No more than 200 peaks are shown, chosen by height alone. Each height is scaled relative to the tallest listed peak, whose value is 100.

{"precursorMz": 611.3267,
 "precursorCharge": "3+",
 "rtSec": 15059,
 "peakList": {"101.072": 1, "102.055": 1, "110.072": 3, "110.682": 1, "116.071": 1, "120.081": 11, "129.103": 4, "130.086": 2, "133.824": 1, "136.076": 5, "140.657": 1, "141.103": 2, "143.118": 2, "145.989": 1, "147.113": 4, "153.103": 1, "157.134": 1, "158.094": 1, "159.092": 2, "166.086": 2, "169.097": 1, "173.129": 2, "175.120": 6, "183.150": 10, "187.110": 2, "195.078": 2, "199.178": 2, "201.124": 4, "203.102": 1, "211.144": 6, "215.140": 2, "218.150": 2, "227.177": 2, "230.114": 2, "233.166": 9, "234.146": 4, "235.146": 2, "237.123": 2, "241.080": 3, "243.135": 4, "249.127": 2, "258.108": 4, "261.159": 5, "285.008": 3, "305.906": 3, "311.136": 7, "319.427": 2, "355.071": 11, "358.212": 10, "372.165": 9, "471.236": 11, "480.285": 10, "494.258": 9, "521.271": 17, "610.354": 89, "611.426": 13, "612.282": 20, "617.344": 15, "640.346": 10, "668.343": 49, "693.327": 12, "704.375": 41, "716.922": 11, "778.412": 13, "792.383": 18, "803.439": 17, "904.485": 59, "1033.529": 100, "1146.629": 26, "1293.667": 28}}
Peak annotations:
1033.529	y9
904.485	y8
668.343	b6-H2O
704.375	y6
1293.667	y11
1146.629	y10
521.271	b5-H2O
803.439	y7
617.344	y5
471.236	int. VSHF
120.081	imm F
358.212	int. PIF
183.150	int. PI-CO
480.285	y4
233.166	int. IF-CO
372.165	int. SHF
311.136	b3-H2O
211.144	int. PI
261.159	int. IF
258.108	b2
234.146	y2
129.103	y1-H2O
243.135	int. IE
147.113	y1
201.124	int. TV
110.072	imm H
241.080	b2-NH3
230.114	a2
130.086	y1-NH3
215.140	int. IE-CO
173.129	int. TV-CO
141.103	int. AP-CO
187.110	int. VS
102.055	imm E
169.097	int. AP
101.072	a1
Plausible peptides:
1) QEAPIFIETVSHFVSK (prob. 0.99)
Calculated monoisotopic mass: 1830.9516 Da
Error: +3.6 ppm
Bonds covered: 11 of 15
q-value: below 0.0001
From protein: Cwfj family protein (BN1205_062030, V4Z6A8)
Position in protein: 671-686
Order taken from the database: Q1-E2, A3-I5, F13-V14

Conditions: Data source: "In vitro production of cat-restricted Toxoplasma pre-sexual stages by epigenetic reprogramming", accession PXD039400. Organisms in this study: Homo sapiens and Toxoplasma gondii RH. Sample details: strain: RH AP2XII-1 mAID / AP2XI-2 mAID; material: infected human foreskin fibroblast cells; genotype: AP2XII-1 and AP2XI-2 conditional double knockdown (auxin-inducible degron); treatment: indole-3-acetic acid (AP2 depletion); time: 48 h; medium: DMEM with 10% fetal bovine serum. For digestion, trypsin was used. Note that the instrument was Q Exactive HF.